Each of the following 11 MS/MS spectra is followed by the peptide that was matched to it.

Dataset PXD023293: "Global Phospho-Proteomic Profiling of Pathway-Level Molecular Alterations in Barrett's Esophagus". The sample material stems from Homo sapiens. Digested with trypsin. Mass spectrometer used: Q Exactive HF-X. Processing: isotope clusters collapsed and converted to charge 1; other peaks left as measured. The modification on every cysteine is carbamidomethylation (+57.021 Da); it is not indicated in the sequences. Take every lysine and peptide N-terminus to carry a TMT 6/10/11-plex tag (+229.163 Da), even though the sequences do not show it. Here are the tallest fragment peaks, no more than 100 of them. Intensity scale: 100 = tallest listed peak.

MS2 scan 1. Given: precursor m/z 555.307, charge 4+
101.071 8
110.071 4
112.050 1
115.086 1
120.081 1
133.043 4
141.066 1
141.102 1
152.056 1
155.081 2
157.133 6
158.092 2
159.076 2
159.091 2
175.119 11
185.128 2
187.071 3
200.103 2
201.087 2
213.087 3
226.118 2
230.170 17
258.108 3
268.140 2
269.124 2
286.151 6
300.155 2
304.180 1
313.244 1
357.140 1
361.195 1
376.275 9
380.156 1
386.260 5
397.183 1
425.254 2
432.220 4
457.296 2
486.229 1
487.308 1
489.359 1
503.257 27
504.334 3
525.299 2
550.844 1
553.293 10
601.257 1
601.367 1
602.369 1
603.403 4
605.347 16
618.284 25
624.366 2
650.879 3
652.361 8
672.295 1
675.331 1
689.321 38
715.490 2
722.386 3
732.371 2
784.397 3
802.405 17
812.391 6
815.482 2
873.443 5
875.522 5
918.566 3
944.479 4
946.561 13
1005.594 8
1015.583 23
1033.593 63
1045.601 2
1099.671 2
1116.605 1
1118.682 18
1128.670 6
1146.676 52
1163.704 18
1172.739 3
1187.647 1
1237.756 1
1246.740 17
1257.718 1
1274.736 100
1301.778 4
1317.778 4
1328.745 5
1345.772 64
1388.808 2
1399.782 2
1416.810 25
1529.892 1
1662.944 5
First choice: KQCASLQAAIADAEQR
How sure: confident, 99%
Next best: -
Theoretical neutral mass: 2217.1941 Da
Share of listed intensity explained: 80%
Measured neutral mass: 2217.199 Da
Fragment annotation: b7+ (1274.736) | b8+ (1345.772) | b5+ (1033.593) | b6+ (1146.676) | y6+ (689.321) | y4+ (503.257) | b9+ (1416.810) | y5+ (618.284) | b5-H2O+ (1015.583) | a6+ (1118.682) | y7+ (802.405) | a7+ (1246.740) | tag ion (230.170) | b4+ (946.561) | y1+ (175.119) | a5+ (1005.594) | imm(Q) (101.071) | y2-NH3+ (286.151) | b6-H2O+ (1128.670) | internal AI-CO (157.133) | b8-NH3+ (1328.745) | y8+ (873.443) | b3+ (875.522) | y9+ (944.479) | y3+ (432.220) | imm(C(cam)) (133.043) | a8+ (1317.778) | internal AD (187.071) | a4+ (918.566) | internal EQ (258.108) | y7-H2O+ (784.397) | b2+ (715.490) | y1-NH3+ (158.092) | internal AI (185.128) | b9-NH3+ (1399.782) | a9+ (1388.808) | internal AS (159.076) | internal QA (200.103) | internal IAD (300.155) | internal AE (201.087) | y4-NH3+ (486.229) | b7-NH3+ (1257.718) | b10+ (1529.892) | internal AS-H2O (141.066) | y5-NH3+ (601.257) | y6-NH3+ (672.295)

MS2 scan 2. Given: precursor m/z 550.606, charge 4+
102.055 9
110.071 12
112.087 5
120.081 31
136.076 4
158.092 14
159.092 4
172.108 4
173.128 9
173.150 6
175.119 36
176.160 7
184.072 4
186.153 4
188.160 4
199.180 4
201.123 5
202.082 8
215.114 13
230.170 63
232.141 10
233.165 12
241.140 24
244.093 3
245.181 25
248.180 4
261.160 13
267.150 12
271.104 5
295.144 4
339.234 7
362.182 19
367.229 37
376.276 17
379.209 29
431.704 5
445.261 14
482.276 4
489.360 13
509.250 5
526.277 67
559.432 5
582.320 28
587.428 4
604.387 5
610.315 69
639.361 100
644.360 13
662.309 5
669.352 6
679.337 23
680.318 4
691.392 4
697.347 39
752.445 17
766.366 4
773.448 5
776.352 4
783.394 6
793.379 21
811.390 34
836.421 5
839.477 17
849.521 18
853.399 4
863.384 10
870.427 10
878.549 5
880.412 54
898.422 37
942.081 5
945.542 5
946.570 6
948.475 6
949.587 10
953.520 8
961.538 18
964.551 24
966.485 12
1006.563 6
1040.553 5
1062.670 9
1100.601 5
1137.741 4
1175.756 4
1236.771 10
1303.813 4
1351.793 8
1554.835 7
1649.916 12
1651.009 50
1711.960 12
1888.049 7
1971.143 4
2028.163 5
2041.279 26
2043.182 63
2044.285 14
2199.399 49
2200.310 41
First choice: YKQALLQYKK
How sure: fairly confident, 90%
Next best: -
Theoretical neutral mass: 2198.3962 Da
Share of listed intensity explained: 12%
Measured neutral mass: 2198.395 Da
Fragment annotation: tag ion (230.170) | prec+ (2199.399) | y2+++ (245.181) | y1+ (376.276) | b4+ (949.587) | b5+ (1062.670) | b3+ (878.549) | imm(Y) (136.076) | b6+ (1175.756) | b7+ (1303.813) | y5+ (1137.741)

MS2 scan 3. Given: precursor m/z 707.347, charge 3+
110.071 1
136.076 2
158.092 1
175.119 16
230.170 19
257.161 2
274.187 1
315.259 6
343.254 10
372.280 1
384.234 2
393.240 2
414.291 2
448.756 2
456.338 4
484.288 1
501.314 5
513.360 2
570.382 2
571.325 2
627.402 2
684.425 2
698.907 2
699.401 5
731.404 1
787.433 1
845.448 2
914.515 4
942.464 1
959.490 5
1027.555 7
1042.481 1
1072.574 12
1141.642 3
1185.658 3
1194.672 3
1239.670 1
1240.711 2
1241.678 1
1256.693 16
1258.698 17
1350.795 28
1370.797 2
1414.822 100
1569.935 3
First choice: ALVNCQYSSATFSTGER
How sure: fairly confident, 90%
Next best: -
Theoretical neutral mass: 2119.0207 Da
Share of listed intensity explained: 15%
Measured neutral mass: 2119.019 Da
Fragment annotation: tag ion (230.170) | y1+ (175.119) | b3+ (513.360) | imm(Y) (136.076) | b2+ (414.291) | b4+ (627.402) | y1-NH3+ (158.092) | y10+ (1042.481) | b5+ (787.433)

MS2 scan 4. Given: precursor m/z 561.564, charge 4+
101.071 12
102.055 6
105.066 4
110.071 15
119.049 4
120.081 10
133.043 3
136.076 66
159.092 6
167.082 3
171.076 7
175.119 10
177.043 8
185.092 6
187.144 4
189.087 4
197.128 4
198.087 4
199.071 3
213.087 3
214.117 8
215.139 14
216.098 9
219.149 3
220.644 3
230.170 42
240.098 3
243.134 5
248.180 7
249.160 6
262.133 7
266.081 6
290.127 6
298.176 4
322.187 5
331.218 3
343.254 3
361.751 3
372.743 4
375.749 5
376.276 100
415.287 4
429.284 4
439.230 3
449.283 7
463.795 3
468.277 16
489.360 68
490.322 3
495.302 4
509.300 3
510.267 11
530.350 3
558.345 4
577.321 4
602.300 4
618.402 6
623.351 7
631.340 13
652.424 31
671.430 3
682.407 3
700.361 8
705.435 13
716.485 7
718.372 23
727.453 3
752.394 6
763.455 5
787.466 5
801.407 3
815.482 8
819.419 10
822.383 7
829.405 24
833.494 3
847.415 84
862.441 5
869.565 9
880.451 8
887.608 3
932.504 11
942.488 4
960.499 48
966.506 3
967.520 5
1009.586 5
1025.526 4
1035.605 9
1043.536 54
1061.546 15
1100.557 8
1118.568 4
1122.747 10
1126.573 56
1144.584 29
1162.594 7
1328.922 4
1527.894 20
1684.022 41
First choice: THYSELTTLTSQYIK
How sure: confident, 99%
Next best: -
Theoretical neutral mass: 2242.2251 Da
Share of listed intensity explained: 62%
Measured neutral mass: 2242.227 Da
Fragment annotation: y1+ (376.276) | b5+ (847.415) | y2+ (489.360) | imm(Y) (136.076) | b7-H2O+ (1043.536) | b6+ (960.499) | tag ion (230.170) | y3+ (652.424) | b8-H2O+ (1144.584) | b5-H2O+ (829.405) | b4+ (718.372) | b2+ (468.277) | imm(H) (110.071) | b7+ (1061.546) | internal LT (215.139) | b3+ (631.340) | imm(Q) (101.071) | a6+ (932.504) | a5+ (819.419) | internal SQ (216.098) | b4-H2O+ (700.361) | internal TS-H2O (171.076) | b8+ (1162.594) | imm(E) (102.055) | y4-NH3+ (763.455) | internal EL (243.134) | internal LT-H2O (197.128) | internal TS (189.087) | b6-H2O+ (942.488) | internal SQ-H2O (198.087) | internal LT-CO (187.144) | b1+ (331.218)

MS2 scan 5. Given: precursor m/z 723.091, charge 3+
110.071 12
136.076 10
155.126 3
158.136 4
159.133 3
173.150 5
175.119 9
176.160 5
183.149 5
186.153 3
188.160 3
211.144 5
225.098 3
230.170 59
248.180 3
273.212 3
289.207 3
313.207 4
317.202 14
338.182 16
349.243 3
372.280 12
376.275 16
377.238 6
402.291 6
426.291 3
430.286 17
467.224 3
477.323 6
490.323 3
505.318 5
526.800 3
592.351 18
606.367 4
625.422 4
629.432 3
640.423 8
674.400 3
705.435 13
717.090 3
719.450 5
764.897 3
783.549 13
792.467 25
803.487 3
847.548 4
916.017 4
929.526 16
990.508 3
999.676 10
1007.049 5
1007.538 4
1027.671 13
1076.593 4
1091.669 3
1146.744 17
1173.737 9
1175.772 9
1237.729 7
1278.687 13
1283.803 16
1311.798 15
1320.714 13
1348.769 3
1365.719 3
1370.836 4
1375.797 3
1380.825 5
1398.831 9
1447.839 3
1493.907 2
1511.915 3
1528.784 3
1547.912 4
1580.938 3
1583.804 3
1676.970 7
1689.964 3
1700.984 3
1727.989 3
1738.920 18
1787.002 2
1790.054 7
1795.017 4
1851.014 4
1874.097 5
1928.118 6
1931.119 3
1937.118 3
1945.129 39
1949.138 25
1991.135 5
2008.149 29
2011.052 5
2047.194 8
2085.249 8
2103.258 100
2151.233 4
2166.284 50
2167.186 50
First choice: M(ox)IKPFFHSLSEK
How sure: fairly confident, 90%
Next best: -
Theoretical neutral mass: 2166.2480 Da
Share of listed intensity explained: 26%
Measured neutral mass: 2166.251 Da
Fragment annotation: tag ion (230.170) | y5+ (792.467) | y3+ (592.351) | y1+ (376.275) | y6+ (929.526) | b7-CH4SO+ (1311.798) | y4+ (705.435) | b5-CH4SO+ (1027.671) | y9+ (1320.714) | b3-CH4SO+ (783.549) | imm(H) (110.071) | b8-CH4SO+ (1398.831) | y2+ (505.318) | y7+ (1076.593) | b3+ (847.548) | b5+ (1091.669) | b2-CH4SO+ (426.291) | b11-CH4SO+ (1727.989) | b7+ (1375.797) | prec-H2O+++ (717.090) | b9-CH4SO+ (1511.915)

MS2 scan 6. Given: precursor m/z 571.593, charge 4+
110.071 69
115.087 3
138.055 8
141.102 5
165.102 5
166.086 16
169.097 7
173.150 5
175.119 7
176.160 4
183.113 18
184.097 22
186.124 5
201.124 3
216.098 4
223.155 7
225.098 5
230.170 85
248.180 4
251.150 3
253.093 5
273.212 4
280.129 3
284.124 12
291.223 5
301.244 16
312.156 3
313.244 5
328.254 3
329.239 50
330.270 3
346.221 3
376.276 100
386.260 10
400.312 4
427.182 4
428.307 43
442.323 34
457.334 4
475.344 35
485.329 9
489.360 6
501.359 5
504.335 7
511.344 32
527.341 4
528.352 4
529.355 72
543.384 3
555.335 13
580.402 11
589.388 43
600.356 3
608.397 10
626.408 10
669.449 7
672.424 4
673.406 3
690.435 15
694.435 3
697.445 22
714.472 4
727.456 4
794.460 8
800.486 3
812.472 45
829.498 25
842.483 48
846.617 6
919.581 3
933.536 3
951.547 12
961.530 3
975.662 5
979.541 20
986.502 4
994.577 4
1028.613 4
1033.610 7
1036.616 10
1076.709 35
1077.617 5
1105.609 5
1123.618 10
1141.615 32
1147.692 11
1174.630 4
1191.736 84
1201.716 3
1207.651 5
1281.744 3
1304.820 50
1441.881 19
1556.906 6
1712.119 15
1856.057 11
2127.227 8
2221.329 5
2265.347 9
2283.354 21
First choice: VVPTTDHIDTEKLK
How sure: fairly confident, 95%
Next best: -
Theoretical neutral mass: 2282.3454 Da
Share of listed intensity explained: 50%
Measured neutral mass: 2282.343 Da
Fragment annotation: y1+ (376.276) | tag ion (230.170) | y6+ (1191.736) | imm(H) (110.071) | y7+ (1304.820) | b1+ (329.239) | b6+ (842.483) | b2+ (428.307) | y5+ (1076.709) | prec+ (2283.354) | b7+ (979.541) | y8+ (1441.881) | a1+ (301.244) | a7+ (951.547) | y12+ (1856.057) | b4-H2O+ (608.397) | b4+ (626.408) | internal HI-CO (223.155) | y3+ (846.617) | y9+ (1556.906) | y2+ (489.360) | b9+ (1207.651) | internal DH (253.093) | y4+ (975.662) | internal DH-CO (225.098) | a2+ (400.312) | b5+ (727.456) | internal HI (251.150) | b7-H2O+ (961.530)

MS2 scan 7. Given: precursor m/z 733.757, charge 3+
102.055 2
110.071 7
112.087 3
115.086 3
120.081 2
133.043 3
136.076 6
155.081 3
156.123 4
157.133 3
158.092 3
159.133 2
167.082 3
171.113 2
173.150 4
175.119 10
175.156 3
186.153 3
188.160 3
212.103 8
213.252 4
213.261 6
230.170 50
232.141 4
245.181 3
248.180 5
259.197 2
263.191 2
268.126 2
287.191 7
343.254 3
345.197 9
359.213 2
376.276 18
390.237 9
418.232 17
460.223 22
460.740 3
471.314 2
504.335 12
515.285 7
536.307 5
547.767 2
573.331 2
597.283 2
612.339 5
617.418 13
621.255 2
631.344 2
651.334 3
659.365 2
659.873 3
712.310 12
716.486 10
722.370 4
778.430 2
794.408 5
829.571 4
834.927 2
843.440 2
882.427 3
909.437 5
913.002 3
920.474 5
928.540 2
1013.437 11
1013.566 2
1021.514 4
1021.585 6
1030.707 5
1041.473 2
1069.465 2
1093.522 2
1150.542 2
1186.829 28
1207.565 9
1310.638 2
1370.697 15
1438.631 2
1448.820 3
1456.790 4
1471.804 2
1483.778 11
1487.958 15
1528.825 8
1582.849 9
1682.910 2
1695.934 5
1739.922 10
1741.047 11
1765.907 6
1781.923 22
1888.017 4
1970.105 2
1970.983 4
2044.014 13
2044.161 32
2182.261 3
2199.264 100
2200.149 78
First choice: LPLQPQEFWDVIQK
How sure: fairly confident, 90%
Next best: -
Theoretical neutral mass: 2198.2505 Da
Share of listed intensity explained: 29%
Measured neutral mass: 2198.249 Da
Fragment annotation: prec+ (2199.264) | tag ion (230.170) | y1+ (376.276) | y3+ (617.418) | y2+ (504.335) | b10+ (1483.778) | y4+ (716.486) | b11+ (1582.849) | b12+ (1695.934) | b1+ (343.254) | imm(E) (102.055) | imm(F) (120.081)

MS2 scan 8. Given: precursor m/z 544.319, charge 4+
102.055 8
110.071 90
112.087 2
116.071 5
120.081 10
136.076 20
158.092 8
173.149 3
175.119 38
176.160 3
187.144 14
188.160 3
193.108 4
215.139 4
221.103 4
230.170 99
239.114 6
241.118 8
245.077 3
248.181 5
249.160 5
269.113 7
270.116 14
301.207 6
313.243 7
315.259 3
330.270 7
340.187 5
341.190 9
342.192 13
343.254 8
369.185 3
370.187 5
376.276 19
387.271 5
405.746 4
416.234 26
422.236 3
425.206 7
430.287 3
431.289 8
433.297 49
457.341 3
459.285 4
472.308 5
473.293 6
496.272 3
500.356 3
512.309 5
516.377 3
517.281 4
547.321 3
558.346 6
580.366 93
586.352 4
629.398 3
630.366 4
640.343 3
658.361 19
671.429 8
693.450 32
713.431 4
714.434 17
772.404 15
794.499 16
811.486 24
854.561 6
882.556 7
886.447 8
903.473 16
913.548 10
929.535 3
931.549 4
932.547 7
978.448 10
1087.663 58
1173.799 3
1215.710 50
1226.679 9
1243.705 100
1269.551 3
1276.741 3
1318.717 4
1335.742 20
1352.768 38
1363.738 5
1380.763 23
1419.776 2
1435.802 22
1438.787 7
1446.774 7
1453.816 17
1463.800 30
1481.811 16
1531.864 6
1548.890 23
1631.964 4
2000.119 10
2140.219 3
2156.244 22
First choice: ADELNNKHTIFGK
How sure: confident, 99%
Next best: -
Theoretical neutral mass: 2173.2464 Da
Share of listed intensity explained: 60%
Measured neutral mass: 2173.247 Da
Fragment annotation: b7+ (1243.705) | tag ion (230.170) | y3+ (580.366) | imm(H) (110.071) | a7+ (1215.710) | y2+ (433.297) | a8+ (1352.768) | y4+ (693.450) | b9-H2O+ (1463.800) | b2+ (416.234) | b8+ (1380.763) | y1+ (376.276) | b4+ (658.361) | a9+ (1453.816) | b9+ (1481.811) | y5+ (794.499) | b5+ (772.404) | internal TI-CO (187.144) | y6-H2O+ (913.548) | imm(F) (120.081) | b7-NH3+ (1226.679) | b6+ (886.447) | imm(E) (102.055) | b1+ (301.207) | internal HT (239.114) | internal NK (472.308) | b8-NH3+ (1363.738) | internal NNK (586.352) | y6+ (931.549) | internal TI (215.139) | internal HT-H2O (221.103) | a3+ (517.281) | a4+ (630.366) | internal DE (245.077)

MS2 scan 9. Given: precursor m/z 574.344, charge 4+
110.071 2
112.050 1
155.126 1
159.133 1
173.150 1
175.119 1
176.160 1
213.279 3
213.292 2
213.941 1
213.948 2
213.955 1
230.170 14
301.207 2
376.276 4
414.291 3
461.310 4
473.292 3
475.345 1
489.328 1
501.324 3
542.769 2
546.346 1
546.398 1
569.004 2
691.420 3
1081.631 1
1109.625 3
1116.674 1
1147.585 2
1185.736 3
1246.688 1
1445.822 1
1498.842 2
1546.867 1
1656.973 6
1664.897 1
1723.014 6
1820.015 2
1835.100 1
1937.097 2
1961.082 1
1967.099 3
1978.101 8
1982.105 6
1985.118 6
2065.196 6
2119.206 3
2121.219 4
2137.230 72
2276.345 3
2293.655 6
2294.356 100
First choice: TEKYEHKSEVK
How sure: fairly confident, 90%
Next best: -
Theoretical neutral mass: 2293.3453 Da
Share of listed intensity explained: 43%
Measured neutral mass: 2293.347 Da
Fragment annotation: prec+ (2294.356) | tag ion (230.170) | y1+ (376.276) | y6+ (1185.736) | y4+ (691.420) | b5+ (1109.625) | b9+ (1820.015) | imm(H) (110.071) | y9+ (1835.100) | b6+ (1246.688) | y2+ (475.345) | a5+ (1081.631)

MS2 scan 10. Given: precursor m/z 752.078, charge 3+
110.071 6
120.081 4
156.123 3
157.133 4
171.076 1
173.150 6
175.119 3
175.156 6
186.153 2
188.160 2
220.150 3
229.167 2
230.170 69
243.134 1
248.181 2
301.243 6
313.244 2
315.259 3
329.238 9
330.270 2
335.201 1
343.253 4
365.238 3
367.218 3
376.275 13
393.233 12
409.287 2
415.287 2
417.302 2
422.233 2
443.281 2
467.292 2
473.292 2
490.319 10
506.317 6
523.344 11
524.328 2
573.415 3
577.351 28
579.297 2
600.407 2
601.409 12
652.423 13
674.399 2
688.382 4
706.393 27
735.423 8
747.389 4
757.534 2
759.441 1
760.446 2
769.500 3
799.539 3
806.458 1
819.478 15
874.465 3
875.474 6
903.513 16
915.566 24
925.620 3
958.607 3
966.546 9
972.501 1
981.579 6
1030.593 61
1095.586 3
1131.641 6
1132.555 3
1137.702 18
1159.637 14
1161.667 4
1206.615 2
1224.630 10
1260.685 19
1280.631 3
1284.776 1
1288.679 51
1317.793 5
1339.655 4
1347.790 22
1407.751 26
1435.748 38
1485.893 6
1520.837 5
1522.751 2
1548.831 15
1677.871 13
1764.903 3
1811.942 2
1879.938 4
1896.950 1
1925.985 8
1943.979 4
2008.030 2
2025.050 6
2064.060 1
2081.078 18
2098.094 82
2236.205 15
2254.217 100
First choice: VNKDDEEFIESNK
How sure: confident, 99%
Next best: -
Theoretical neutral mass: 2253.2097 Da
Share of listed intensity explained: 61%
Measured neutral mass: 2253.212 Da
Fragment annotation: prec+ (2254.217) | tag ion (230.170) | b5+ (1030.593) | b7+ (1288.679) | b8+ (1435.748) | y3+ (577.351) | y4+ (706.393) | a8+ (1407.751) | b4+ (915.566) | a7+ (1260.685) | y5+ (819.478) | b9+ (1548.831) | b6+ (1159.637) | b10+ (1677.871) | y1+ (376.275) | y2+ (490.319) | y8+ (1224.630) | y6+ (966.546) | b1+ (329.238) | y12+ (1925.985) | a1+ (301.243) | a6+ (1131.641) | a9+ (1520.837) | imm(F) (120.081) | y9+ (1339.655) | y4-H2O+ (688.382) | b11+ (1764.903) | y7+ (1095.586) | a2+ (415.287) | b2+ (443.281) | y2-NH3+ (473.292) | y11+ (1811.942) | y8-H2O+ (1206.615)

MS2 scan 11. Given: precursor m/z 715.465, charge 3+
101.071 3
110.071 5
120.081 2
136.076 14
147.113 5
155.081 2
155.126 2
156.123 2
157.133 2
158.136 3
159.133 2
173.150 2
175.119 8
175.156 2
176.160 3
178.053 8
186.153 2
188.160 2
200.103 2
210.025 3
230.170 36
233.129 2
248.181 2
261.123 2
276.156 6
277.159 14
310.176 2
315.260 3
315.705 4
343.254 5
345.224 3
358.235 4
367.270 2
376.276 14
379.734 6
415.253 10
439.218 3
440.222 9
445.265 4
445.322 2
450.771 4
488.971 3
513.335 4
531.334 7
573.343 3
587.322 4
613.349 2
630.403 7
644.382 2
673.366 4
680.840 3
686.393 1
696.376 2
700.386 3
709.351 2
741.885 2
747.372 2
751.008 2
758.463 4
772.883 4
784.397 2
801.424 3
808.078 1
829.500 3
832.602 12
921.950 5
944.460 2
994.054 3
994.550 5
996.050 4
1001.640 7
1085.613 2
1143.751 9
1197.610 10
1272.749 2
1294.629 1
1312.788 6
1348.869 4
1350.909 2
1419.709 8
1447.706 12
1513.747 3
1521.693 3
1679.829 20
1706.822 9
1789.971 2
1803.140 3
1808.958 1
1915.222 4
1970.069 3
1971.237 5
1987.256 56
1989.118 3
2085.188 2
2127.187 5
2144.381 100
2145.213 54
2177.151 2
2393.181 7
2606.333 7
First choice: LTEAKPVDKVK
How sure: fairly confident, 90%
Next best: -
Theoretical neutral mass: 2143.3752 Da
Share of listed intensity explained: 30%
Measured neutral mass: 2143.373 Da
Fragment annotation: prec+ (2144.381) | tag ion (230.170) | y1+ (376.276) | y3+ (832.602) | y6+ (1143.751) | b5+ (1001.640) | b8+ (1312.788) | b1+ (343.254) | b3+ (573.343) | a1+ (315.260) | y7++ (751.008) | b4+ (644.382)